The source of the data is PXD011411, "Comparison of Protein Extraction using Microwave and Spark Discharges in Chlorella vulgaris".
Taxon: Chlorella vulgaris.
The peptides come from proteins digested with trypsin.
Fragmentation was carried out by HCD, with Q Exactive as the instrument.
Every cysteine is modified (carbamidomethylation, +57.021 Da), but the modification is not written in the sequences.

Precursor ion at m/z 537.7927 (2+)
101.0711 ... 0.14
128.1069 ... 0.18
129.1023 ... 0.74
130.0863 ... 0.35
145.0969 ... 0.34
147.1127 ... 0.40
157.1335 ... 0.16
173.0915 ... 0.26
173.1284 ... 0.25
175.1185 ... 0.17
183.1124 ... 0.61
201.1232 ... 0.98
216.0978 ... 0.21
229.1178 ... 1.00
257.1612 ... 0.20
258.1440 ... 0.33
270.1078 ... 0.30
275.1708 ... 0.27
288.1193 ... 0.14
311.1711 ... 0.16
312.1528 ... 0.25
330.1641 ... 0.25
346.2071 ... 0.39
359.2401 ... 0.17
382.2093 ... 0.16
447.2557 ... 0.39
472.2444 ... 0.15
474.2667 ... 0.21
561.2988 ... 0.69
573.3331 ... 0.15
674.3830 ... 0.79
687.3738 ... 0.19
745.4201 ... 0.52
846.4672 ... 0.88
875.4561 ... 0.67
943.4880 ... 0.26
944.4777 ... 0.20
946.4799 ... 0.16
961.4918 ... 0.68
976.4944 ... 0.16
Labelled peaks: 147.1127 (y(1) +K) | 275.1708 (y(2) +Q) | 346.2071 (y(3) +A) | 447.2557 (y(4) +T) | 561.2988 (y(5) +N) | 674.3830 (y(6) +L) | 745.4201 (y(7) +A) | 846.4672 (y(8) +T) | 961.4918 (y(9) +D) | 229.1178 (b(2) +ID) | 330.1641 (b(3) +T) | 129.1023 (y(1)-18) | 130.0863 (y(1)-17) | 257.1612 (y(2)-18) | 258.1440 (y(2)-17) | 943.4880 (y(9)-18) | 472.2444 (y(9)-18^2+) | 312.1528 (b(3)-18) | 201.1232 (a(2)) | 145.0969 (internal TA-28) | 173.0915 (internal TA) | 216.0978 (internal NT) | 270.1078 (internal DTA-18) | 288.1193 (internal DTA) | 101.0711 (Q immonium)
Peptide call: IDTALNTAQK
Certainty: confident
Mods: none; Bonds covered: 9 of 9; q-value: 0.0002; From protein: Uncharacterized protein (D9Q98_001600, A0A9D4TUM8); Protein positions: 78-87; Measured neutral mass: 1073.571 Da; Residues whose order the peaks leave open: none